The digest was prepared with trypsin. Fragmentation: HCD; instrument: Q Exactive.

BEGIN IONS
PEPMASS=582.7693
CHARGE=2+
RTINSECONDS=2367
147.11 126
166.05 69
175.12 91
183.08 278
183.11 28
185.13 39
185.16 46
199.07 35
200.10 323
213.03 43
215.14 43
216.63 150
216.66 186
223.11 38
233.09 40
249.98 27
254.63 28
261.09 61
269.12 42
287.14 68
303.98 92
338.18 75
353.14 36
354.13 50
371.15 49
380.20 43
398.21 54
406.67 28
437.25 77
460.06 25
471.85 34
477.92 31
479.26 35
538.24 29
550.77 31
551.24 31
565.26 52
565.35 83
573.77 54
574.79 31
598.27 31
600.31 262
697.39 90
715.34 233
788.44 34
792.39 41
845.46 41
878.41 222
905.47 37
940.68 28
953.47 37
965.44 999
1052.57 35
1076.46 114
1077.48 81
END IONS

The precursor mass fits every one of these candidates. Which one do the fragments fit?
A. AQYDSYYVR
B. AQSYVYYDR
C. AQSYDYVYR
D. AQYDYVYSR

C.

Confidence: 99%
Ions assigned: 175.12 y1, 183.08 b2-NH3, 200.10 b2, 269.12 b3-H2O, 287.14 b3, 338.18 y2, 437.25 y3, 573.77 precursor-H2O 2+, 600.31 y4, 715.34 y5, 878.41 y6, 965.44 y7